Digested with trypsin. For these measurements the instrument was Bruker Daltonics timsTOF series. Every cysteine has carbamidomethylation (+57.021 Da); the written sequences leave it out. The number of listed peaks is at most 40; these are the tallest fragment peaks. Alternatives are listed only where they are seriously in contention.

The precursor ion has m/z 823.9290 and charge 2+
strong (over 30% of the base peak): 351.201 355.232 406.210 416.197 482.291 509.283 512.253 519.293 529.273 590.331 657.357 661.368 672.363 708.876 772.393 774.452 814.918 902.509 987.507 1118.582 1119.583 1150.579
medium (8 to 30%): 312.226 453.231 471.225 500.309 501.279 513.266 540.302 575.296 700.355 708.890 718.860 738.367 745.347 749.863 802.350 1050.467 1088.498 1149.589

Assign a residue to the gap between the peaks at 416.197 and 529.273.
The separation is 113.076, consistent with leucine or isoleucine (L/I) at residue mass 113.084.

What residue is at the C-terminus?
Lysine (K)

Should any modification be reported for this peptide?
No, none.

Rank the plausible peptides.
#1 MVGQLSEGAIAAIMQK, probability 0.99

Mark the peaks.
y3+ (406.210), b4+ (416.197), b5-NH3+ (512.253), y4+ (519.293), b5+ (529.273), y5+ (590.331), y6+ (661.368), y14++ (708.876), b7+ (745.347), y7+ (774.452), p-H2O++ (814.918), y9+ (902.509), y11+ (1118.582), y11+ isotope (1119.583)

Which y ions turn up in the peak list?
y3, y4, y5, y6, y7, y9, y11 and y14.

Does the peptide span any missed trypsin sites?
The peptide contains none.